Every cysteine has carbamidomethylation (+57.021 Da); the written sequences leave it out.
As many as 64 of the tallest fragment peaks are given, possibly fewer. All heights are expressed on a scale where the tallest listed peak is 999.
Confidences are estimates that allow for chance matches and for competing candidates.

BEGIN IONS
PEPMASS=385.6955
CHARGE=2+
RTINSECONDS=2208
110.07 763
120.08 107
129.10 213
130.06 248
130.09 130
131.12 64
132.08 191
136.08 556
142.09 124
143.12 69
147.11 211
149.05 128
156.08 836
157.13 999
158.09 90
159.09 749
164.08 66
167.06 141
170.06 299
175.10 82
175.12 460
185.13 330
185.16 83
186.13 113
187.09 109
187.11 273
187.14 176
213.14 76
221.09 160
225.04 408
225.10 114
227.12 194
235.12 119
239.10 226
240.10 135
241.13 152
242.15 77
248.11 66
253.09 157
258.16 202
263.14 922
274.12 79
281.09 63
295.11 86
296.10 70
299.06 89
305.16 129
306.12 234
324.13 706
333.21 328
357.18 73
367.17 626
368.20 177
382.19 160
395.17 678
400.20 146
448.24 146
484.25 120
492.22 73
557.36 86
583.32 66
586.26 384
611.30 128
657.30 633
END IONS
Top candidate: LAADHPF (confidence 90%)
PTMs: none | Elemental formula: C36H51N9O10 | From protein: Gasdermin-A (GSDMA, Q96QA5) | Order not fixed by the main ion series: A3-D4, P6-F7
Fragment annotation: 157.13 a2, 263.14 y2, 110.07 Imm-H, 324.13 int(ADH), 395.17 int(AADH), 657.30 y6, 586.26 y5, 185.13 b2, 382.19 y3-18, 400.20 y3, 120.08 Imm-F

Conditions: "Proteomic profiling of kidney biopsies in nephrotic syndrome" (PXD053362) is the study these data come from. Source species: Homo sapiens. Experimental condition: material: laser-microdissected kidney biopsy tissue (FFPE); clinical group: idiopathic nephrotic syndrome. Digestion: trypsin. MS/MS on Orbitrap Exploris 480, fragmentation by HCD.